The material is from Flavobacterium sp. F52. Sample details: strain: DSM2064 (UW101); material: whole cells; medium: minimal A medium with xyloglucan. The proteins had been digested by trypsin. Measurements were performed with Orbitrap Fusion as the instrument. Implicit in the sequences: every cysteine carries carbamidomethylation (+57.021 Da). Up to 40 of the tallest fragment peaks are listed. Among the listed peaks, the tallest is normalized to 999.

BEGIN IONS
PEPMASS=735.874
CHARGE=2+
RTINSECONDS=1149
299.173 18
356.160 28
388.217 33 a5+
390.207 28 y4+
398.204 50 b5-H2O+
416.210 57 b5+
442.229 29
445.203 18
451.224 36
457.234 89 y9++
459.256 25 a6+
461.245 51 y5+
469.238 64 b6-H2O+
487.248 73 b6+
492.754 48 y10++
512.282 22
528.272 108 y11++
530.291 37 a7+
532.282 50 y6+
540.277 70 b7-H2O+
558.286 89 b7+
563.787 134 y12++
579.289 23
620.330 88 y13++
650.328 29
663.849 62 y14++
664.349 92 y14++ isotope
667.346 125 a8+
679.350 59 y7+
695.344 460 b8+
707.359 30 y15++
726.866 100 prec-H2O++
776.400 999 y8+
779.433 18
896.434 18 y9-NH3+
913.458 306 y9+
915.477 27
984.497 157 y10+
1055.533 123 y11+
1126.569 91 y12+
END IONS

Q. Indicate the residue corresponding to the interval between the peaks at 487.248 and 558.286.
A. Here the gap is 71.038, a match for alanine (A) with its residue mass of 71.037.

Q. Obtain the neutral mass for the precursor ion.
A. Mass (neutral) 1469.733 Da, computed as (m/z − 1.00728) × 2.

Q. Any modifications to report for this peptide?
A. None to report.

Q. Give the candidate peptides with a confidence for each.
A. {"GSSLAAAHPFAATGGR": "99%"}

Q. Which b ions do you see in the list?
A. b5, b6, b7 and b8.